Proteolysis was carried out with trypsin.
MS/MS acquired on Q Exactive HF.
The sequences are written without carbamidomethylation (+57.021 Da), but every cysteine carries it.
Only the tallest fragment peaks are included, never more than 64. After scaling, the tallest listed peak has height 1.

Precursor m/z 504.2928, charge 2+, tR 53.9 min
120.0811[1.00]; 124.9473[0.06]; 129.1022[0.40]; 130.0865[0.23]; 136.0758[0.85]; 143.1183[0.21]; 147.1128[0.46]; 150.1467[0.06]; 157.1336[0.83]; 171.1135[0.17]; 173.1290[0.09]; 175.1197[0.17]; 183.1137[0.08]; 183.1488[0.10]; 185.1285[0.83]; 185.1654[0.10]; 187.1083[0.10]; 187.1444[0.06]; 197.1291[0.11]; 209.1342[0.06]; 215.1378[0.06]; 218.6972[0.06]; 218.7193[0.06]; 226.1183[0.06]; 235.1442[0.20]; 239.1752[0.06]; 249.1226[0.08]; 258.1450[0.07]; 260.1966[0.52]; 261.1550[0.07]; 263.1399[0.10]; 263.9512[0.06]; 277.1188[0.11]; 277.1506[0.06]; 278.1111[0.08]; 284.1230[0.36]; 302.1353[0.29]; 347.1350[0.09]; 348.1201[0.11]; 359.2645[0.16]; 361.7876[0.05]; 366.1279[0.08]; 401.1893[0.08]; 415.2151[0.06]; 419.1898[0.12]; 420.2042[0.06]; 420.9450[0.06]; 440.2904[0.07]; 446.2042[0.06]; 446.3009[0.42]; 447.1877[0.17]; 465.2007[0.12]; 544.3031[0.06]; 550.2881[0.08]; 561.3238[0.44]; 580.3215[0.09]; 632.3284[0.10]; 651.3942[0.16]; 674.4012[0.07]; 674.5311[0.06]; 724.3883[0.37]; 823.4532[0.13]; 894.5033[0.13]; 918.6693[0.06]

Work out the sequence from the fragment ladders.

The neutral mass calculated from the precursor m/z 504.2928 and charge 2+ is 1006.571 Da.

Beginning at water plus a proton (19.018), read the y ions from the C-terminus:
y1 147.1128: +128.0950 = K
y2 260.1966: +113.0838 = L/I
y3 359.2645: +99.0679 = V
y4 446.3009: +87.0364 = S
y5 561.3238: +115.0229 = perhaps D
y6 724.3883: +163.0645 = Y
y7 823.4532: +99.0649 = V
Remainder from the last y ion to MH+: 184.13 = a mass that would fit A + L/I

From these steps alone: [184.13 Da]VY[115.0229 Da]SVLK. L = Leu or Ile.

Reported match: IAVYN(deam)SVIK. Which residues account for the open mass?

Gap 184.13 -> IA (184.121)
Gap 115.0229 -> N(deam) (115.027)
The whole peptide comes to 1006.570 Da, against 1006.571 measured.

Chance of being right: 0.99
Peak annotations: y1 = 147.1128, y2 = 260.1966, y3 = 359.2645, y4 = 446.3009, y5 = 561.3238, y6 = 724.3883, y7 = 823.4532, b2 = 185.1285, y1-H2O = 129.1022, y1-NH3 = 130.0865, y4-NH3^2+ = 215.1378, y5-NH3 = 544.3031, a2 = 157.1336, int AV-CO = 143.1183, int AV = 171.1135, int SV = 187.1083, int VY-CO = 235.1442, int VY = 263.1399, int N(deam)SV-H2O = 284.1230, int N(deam)SV = 302.1353, int YN(deam)S-H2O = 348.1201, int YN(deam)S = 366.1279, int VYN(deam)S = 465.2007, imm(Y) = 136.0758